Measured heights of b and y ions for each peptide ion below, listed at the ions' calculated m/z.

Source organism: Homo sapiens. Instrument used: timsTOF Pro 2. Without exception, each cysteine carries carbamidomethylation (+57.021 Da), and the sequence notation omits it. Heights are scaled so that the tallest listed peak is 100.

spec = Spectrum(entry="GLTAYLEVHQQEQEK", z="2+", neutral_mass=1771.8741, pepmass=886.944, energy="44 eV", peaks=[(506.2609, 100, "b_5"), (789.3737, 61, "y_6"), (926.4326, 90, "y_7"), (984.5149, 69, "b_9"), (1154.5437, 58, "y_9"), (1267.6277, 41, "y_10"), (1369.6747, 62, "b_12"), (1626.7759, 40, "b_14")])

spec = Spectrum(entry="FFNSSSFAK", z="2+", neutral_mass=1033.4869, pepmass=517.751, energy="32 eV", peaks=[(218.1499, 65, "y_2"), (365.2183, 85, "y_3"), (452.2504, 67, "y_4"), (496.2191, 42, "b_4"), (539.2824, 34, "y_5"), (626.3144, 12, "y_6"), (740.3574, 100, "y_7"), (817.3515, 45, "b_7"), (887.4258, 87, "y_8")])

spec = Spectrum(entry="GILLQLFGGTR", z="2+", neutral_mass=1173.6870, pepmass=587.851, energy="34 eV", peaks=[(276.1666, 14, "y_2"), (284.1969, 2, "b_3"), (333.1881, 29, "y_3"), (390.2096, 31, "y_4"), (397.2809, 27, "b_4"), (525.3395, 19, "b_5"), (537.2780, 99, "y_5"), (638.4236, 25, "b_6"), (650.3621, 94, "y_6"), (778.4206, 100, "y_7"), (891.5047, 85, "y_8"), (1004.5887, 30, "y_9")])